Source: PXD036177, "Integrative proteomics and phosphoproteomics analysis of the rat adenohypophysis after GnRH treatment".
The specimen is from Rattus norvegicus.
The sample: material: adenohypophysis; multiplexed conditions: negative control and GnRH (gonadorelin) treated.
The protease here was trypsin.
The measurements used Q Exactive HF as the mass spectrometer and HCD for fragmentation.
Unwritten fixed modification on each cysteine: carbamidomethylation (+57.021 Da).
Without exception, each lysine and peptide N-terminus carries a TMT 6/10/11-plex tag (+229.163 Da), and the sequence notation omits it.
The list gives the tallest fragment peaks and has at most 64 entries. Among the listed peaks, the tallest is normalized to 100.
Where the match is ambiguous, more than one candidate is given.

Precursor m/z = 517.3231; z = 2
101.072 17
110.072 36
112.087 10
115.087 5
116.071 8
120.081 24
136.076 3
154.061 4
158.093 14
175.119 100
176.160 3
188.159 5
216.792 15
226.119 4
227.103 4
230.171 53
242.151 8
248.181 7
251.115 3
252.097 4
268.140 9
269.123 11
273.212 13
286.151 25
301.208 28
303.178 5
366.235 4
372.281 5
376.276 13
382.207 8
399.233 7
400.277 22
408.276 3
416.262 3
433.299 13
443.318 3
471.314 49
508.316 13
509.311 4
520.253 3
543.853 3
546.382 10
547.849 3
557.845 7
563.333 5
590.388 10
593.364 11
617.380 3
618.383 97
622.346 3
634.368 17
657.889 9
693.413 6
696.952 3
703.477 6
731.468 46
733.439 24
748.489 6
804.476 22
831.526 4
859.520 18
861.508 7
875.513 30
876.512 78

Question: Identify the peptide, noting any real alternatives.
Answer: AVAFLQR
Chance of being right: 0.85
Alternatives: another sequence or form [0.15]

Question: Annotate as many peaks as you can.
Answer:
* 175.119 = y1
* 618.383 = b4
* 230.171 = intact tag
* 471.314 = b3
* 731.468 = b5
* 301.208 = b1
* 286.151 = y2-NH3
* 120.081 = imm(F)
* 733.439 = y6
* 400.277 = b2
* 859.520 = b6
* 634.368 = y5
* 101.072 = imm(Q)
* 158.093 = y1-NH3
* 273.212 = a1
* 508.316 = precursor-H2O^2
* 590.388 = a4
* 112.087 = imm(R-NH3)
* 242.151 = internal LQ
* 399.233 = y3-NH3
* 372.281 = a2
* 303.178 = y2
* 563.333 = y4
* 831.526 = a6
* 416.262 = y3
* 443.318 = a3

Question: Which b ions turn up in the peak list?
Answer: b1, b2, b3, b4, b5 and b6.

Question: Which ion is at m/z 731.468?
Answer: Ion b5 is the peak at m/z 731.468: the first 5 residues (AVAFL), charge 1+.

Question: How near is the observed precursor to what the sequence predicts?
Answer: Expected m/z 517.3214; deviation +3.2 ppm.

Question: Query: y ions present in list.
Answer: y1, y2, y3, y4, y5 and y6.